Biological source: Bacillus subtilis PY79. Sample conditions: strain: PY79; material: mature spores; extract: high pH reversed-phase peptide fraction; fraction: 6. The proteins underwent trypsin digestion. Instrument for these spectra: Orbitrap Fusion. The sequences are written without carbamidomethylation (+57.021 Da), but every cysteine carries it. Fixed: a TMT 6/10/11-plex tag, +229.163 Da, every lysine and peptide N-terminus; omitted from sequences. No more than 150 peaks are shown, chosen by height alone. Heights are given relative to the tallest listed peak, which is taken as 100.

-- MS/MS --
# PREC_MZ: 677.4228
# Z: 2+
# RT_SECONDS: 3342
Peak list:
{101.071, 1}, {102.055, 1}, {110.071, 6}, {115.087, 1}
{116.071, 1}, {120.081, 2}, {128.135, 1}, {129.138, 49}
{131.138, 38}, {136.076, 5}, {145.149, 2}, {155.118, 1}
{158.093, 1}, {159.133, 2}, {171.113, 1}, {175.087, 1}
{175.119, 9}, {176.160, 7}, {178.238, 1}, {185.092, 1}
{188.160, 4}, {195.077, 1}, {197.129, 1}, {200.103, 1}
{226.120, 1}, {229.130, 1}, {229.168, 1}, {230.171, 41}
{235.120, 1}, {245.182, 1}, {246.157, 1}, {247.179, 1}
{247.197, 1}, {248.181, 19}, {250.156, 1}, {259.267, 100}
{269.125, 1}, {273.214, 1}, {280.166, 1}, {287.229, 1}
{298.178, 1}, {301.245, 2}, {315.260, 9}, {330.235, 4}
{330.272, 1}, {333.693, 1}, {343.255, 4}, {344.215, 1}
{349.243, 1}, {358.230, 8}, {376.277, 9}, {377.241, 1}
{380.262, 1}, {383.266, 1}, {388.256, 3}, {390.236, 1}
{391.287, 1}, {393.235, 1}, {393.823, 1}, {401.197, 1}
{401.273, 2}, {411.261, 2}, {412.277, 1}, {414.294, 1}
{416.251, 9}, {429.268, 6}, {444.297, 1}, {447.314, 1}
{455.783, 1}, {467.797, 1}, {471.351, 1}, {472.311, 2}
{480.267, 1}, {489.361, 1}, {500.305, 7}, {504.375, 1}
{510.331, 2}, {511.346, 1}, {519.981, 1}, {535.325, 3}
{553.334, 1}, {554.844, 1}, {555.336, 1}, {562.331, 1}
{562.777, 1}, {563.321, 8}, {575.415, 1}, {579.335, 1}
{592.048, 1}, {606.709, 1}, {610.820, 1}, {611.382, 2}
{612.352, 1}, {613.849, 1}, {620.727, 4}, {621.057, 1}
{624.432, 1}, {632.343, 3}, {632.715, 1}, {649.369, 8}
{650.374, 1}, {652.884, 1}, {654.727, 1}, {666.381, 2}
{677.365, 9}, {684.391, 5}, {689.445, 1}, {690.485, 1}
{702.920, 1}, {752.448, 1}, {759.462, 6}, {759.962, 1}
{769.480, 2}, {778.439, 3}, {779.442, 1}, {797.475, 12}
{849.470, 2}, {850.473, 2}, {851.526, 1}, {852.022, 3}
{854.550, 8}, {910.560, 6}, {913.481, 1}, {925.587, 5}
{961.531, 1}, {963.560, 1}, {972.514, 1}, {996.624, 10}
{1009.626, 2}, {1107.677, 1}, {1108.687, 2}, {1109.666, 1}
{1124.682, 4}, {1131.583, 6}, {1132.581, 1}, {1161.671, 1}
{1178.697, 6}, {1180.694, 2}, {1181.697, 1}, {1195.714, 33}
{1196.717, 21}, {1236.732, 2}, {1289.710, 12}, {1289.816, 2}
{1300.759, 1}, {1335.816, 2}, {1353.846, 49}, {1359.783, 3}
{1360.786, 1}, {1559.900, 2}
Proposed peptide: QAAPSLIVVAR [near certain]
Formula: C58[13C]4H109N16[15N]O16 | Monoisotopic mass: 1352.8343 Da | Precursor mass error: -2.4 ppm | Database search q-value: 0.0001 | Taxon: Bacillus subtilis | Measured neutral mass: 1352.831 Da
Marked peaks: 101.071 -> imm. Q; 128.135 -> tag reporter; 129.138 -> tag reporter; 131.138 -> tag reporter; 158.093 -> y(1)-17; 175.119 -> y(1); 229.130 -> y(2)-17; 230.171 -> whole tag; 246.157 -> y(2); 330.235 -> a(1); 358.230 -> b(1); 401.273 -> a(2); 411.261 -> b(2)-18; 429.268 -> b(2); 444.297 -> y(4); 472.311 -> a(3); 500.305 -> b(3); 666.381 -> b(5)-18; 684.391 -> b(5); 769.480 -> a(6); 797.475 -> b(6); 854.550 -> y(8); 910.560 -> b(7); 925.587 -> y(9); 996.624 -> y(10); 1009.626 -> b(8); 1353.846 -> precursor